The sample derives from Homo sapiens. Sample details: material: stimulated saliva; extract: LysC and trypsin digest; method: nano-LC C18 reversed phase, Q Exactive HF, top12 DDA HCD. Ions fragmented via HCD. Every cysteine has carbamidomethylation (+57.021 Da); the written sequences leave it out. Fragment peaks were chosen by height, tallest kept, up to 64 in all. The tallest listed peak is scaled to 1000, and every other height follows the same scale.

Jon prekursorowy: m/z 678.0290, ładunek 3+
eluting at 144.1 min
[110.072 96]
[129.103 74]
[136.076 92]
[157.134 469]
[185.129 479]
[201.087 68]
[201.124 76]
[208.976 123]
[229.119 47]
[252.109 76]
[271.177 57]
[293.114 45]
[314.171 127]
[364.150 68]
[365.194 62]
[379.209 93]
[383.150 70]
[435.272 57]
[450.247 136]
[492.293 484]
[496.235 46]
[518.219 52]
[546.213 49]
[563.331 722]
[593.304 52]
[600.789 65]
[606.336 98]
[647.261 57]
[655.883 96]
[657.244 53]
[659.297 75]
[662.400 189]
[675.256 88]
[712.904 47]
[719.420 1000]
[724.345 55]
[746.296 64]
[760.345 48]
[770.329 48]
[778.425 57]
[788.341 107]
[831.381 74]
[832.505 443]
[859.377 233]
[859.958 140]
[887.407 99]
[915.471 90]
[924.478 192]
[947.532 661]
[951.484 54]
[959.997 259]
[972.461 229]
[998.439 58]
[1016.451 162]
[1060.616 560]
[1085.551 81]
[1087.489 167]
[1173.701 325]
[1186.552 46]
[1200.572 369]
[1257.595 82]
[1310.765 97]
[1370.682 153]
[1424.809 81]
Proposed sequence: IAEYMNHLIDIGVAGFRI (prob. 0.50) or IAEYMNHLIDIGVAGFRL (prob. 0.50)
Observed mass: 2031.065 Da
Labelled peaks (top candidate): imm(H) = 110.07 | imm(Y) = 136.08 | a2 = 157.13 | b2 = 185.13 | internal AE = 201.09 | internal ID-CO = 201.12 | internal ID = 229.12 | internal NH = 252.11 | y2-NH3 = 271.18 | internal EY = 293.11 | b3 = 314.17 | internal AEY = 364.15 | internal NHL = 365.19 | internal MNH = 383.15 | y3 = 435.27 | y4 = 492.29 | internal MNHL = 496.24 | internal YMNH = 546.21 | y5 = 563.33 | b10²⁺ = 600.79 | y12²⁺ = 655.88 | y6 = 662.40 | y13²⁺ = 712.90 | y7 = 719.42 | y14²⁺ = 778.43 | a7 = 831.38 | y8 = 832.51 | b7 = 859.38 | y15²⁺ = 859.96 | y16-H2O²⁺ = 915.47 | y16²⁺ = 924.48 | y9 = 947.53 | y17-NH3²⁺ = 951.48 | y17²⁺ = 960.00 | b8 = 972.46 | y10 = 1060.62 | b9 = 1085.55 | y11 = 1173.70 | b10 = 1200.57 | y12 = 1310.77 | b12 = 1370.68 | y13 = 1424.81